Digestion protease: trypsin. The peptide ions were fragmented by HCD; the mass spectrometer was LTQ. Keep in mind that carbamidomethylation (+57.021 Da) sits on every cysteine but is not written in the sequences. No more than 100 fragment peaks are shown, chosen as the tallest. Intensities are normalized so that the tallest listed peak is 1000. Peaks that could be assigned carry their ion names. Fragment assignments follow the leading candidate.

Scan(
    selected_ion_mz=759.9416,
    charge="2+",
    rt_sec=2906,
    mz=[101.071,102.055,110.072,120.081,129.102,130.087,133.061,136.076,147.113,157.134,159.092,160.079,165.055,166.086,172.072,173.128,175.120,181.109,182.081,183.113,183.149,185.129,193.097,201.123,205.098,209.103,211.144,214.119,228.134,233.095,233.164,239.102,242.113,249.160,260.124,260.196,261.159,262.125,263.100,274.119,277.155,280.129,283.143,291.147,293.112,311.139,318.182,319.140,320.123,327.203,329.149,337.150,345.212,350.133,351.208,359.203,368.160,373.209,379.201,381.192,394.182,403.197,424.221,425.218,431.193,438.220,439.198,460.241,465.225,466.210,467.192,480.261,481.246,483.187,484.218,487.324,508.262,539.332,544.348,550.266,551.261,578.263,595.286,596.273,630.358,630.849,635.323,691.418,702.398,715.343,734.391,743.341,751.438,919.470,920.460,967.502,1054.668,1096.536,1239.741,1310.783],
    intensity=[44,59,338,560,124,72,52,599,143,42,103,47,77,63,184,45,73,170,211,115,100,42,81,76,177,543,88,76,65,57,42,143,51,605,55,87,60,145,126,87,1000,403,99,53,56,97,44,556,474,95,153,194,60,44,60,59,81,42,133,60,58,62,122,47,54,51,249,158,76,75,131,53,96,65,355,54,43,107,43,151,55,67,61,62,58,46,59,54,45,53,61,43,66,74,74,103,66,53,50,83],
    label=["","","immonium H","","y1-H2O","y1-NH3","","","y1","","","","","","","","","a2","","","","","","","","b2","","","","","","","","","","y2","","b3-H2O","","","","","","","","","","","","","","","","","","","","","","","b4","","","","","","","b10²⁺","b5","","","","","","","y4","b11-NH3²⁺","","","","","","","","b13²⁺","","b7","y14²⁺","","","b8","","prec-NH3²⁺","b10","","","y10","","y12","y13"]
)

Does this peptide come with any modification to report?
No, there is none to report.

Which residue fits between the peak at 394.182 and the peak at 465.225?
Peak-to-peak difference 71.043; matches alanine (A), residue mass 71.037.

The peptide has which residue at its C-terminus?
Lysine, symbol K.

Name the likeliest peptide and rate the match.
HAANAGLVNALNLIK
Reliability: 0.99

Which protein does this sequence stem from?
L-ascorbate peroxidase S, chloroplastic/mitochondrial (APXS, Q42592), residues 163 to 177 (not unique: other genes encoding it, 5).

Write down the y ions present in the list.
y1, y2, y4, y10, y12, y13 and y14.